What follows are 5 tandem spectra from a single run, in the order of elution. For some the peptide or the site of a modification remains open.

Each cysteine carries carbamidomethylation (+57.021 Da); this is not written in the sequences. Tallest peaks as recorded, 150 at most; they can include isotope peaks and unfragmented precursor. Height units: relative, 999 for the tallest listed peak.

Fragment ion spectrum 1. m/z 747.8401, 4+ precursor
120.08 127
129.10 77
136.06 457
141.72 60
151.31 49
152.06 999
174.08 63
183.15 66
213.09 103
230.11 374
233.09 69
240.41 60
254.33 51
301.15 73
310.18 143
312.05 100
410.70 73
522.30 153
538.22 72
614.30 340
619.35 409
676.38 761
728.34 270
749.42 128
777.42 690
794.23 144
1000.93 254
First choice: LPDSSNKIEEDRCSNS[Phospho]ADITGPSFIR - very low; alternatively LPDS[Phospho]SNKIEEDRCSNSADITGPSFIR - very low; alternatively LPDSSNKIEEDRCS[Phospho]NSADITGPSFIR - very low; alternatively LPDSS[Phospho]NKIEEDRCSNSADITGPSFIR - very low
Positional isomers that this scan does not fully resolve.
Neutral mass: 2987.331 Da
Assigned peaks for the leading candidate: 120.08: immonium F, 183.15: a2, 213.09: internal PD, 310.18: y5(2+), 522.30: y4, 619.35: y5, 676.38: y6, 777.42: y7, 1000.93: b18-98(2+)

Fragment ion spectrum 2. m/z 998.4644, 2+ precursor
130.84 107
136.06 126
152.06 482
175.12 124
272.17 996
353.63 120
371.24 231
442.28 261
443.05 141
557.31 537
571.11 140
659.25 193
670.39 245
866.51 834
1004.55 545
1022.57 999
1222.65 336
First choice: AGMSSNQSISS[Phospho]PVLDAVPR - moderate; alternatively AGMSSNQSIS[Phospho]SPVLDAVPR - very low
Positional isomers that this scan does not fully resolve.
Neutral mass: 1994.914 Da
Assigned peaks for the leading candidate: 175.12: y1, 272.17: y2, 371.24: y3, 442.28: y4, 557.31: y5, 659.25: b7-17, 670.39: y6, 866.51: y8, 1022.57: y10-98

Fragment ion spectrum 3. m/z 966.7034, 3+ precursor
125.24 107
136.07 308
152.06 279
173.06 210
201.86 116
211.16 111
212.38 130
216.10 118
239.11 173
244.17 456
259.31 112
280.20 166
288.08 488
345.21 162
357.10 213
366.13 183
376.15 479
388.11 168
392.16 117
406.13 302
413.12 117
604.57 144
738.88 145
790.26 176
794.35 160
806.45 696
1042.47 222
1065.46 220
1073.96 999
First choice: DGDSYDPYDFS[Phospho]DTEEEM[Oxidation]PQVHTPK - very low; alternatively DGDSYDPYDFSDT[Phospho]EEEM[Oxidation]PQVHTPK - very low; alternatively DGDSYDPY[Phospho]DFSDTEEEM[Oxidation]PQVHTPK - very low; alternatively DGDSY[Phospho]DPYDFSDTEEEM[Oxidation]PQVHTPK - very low
Positional isomers that this scan does not fully resolve.
Neutral mass: 2897.088 Da
Assigned peaks for the leading candidate: 173.06: b2, 244.17: y2, 288.08: b3, 345.21: y3, 357.10: b4-18, 366.13: internal DSY, 376.15: internal YDP, 406.13: internal EEM[Oxidation], 806.45: y7

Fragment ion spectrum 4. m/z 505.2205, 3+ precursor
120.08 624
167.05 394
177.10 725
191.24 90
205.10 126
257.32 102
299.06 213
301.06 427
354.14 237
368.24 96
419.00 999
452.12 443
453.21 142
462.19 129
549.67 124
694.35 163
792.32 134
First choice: GFGFGQGAGALVHS[Phospho]E - high
Theoretical neutral mass: 1512.6399 Da | Matched intensity: 50% | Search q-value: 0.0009 | Neutral mass: 1512.640 Da
Assigned peaks: 120.08: immonium F, 177.10: a2, 205.10: b2, 354.14: y3-98, 452.12: y3, 453.21: y4-98, 694.35: y7-98, 792.32: y7

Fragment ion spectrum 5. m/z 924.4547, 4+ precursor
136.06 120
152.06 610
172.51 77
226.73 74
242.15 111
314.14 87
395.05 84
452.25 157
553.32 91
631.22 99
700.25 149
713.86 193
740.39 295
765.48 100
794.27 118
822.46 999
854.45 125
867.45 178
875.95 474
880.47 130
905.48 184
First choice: AHSS[Phospho]PASLQLGAVS[Phospho]PGTLTPTGVVSGPAATPTAQHLR - very low; alternatively AHSS[Phospho]PASLQLGAVSPGTLT[Phospho]PTGVVSGPAATPTAQHLR - very low; alternatively AHSS[Phospho]PAS[Phospho]LQLGAVSPGTLTPTGVVSGPAATPTAQHLR - very low; alternatively AHSS[Phospho]PASLQLGAVSPGTLTPTGVVSGPAAT[Phospho]PTAQHLR - very low
Positional isomers that this scan does not fully resolve.
Neutral mass: 3693.790 Da
Assigned peaks for the leading candidate: 242.15: internal LGA, 553.32: y4, 631.22: b6, 700.25: b7-18, 822.46: y7, 880.47: y18(2+), 905.48: y8-18

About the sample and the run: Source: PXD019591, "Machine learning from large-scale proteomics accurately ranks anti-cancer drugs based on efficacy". The sample originates from Homo sapiens. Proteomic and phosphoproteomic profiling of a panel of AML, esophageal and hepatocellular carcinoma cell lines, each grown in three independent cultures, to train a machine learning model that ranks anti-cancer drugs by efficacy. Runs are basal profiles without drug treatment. Enzyme used for proteolysis: trypsin. Data acquired on Q Exactive Plus.